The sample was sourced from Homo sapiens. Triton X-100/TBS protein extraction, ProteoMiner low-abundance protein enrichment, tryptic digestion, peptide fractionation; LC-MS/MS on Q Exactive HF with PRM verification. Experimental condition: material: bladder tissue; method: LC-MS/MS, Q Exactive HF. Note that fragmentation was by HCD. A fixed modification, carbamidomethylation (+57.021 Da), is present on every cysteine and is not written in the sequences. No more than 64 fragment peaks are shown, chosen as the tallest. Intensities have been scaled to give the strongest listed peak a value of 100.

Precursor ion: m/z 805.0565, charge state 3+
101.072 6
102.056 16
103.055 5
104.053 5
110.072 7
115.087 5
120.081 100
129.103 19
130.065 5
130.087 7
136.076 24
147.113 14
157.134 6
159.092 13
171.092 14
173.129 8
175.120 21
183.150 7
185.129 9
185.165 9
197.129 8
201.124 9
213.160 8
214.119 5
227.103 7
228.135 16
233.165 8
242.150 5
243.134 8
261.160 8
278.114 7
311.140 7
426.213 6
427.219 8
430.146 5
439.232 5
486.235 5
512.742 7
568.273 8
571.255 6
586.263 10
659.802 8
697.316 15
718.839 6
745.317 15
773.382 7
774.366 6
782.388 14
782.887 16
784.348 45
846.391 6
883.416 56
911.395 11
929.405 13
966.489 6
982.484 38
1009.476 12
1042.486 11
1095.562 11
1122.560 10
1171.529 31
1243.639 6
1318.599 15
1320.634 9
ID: PYGPAGSDPSLEFLVVSEETYR [very high]
Precursor mass error: -0.4 ppm
Source protein: Bifunctional coenzyme A synthase (COASY, Q13057)
Organism: Homo sapiens
Precursor neutral mass: 2412.148 Da
Order not fixed by the main ion series: P1-A5, G6-D8, P9-S10, T20-Y21
Peak annotations: immonium E (102.056), immonium F (120.081), immonium Y (136.076), internal SL-CO (173.129), y1 (175.120), internal LV-CO (185.165), internal SL (201.124), internal LV (213.160), internal FL-CO (233.165), internal LE (243.134), internal FL (261.160), internal PSLE (427.219), y3 (439.232), b5 (486.235), y4 (568.273), y5 (697.316), b8 (745.317), y6 (784.348), y7 (883.416), b10-H2O (911.395), b10 (929.405), y8 (982.484), b11 (1042.486), y9 (1095.562), b12 (1171.529), b13 (1318.599)